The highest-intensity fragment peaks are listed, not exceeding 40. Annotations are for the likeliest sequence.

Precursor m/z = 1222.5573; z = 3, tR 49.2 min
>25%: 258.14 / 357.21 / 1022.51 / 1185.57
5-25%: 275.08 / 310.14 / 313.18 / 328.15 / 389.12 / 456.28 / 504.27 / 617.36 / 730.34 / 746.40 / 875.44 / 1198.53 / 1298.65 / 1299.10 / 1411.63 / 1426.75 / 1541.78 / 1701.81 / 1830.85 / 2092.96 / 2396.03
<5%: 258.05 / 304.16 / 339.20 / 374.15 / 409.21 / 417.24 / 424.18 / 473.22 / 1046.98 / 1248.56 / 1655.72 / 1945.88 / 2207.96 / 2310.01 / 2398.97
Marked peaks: 258.14 = b2, 357.21 = b3, 1185.57 = y9, 1022.51 = y8, 1426.75 = y11, 1298.65 = y10, 746.40 = y6, 504.27 = y4, 617.36 = y5, 275.08 = internal NC[Carbamidomethyl], 875.44 = y7, 310.14 = internal PET-H2O, 1411.63 = y23++, 1830.85 = y14, 1198.53 = y19++, 456.28 = b4, 2396.03 = y19, 328.15 = internal PET, 2092.96 = y16, 389.12 = internal NC[Carbamidomethyl]N, 1701.81 = y13, 1541.78 = y12, 313.18 = internal VVN, 304.16 = y2, 374.15 = internal VNC[Carbamidomethyl], 339.20 = b3-H2O, 1945.88 = y15, 2207.96 = y17, 417.24 = y3, 1046.98 = y16++, 473.22 = internal VVNC[Carbamidomethyl]
Rank 1: [Carbamidomethyl]-TVVVNC[Carbamidomethyl]NPETVSTDFDEC[Carbamidomethyl]DKLYFEELSLER (moderate)
Neutral mass: 3664.650 Da

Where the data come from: Recorded for this sample: genotype: wild type. Digestion of the proteins employed trypsin. The fragments were produced by HCD.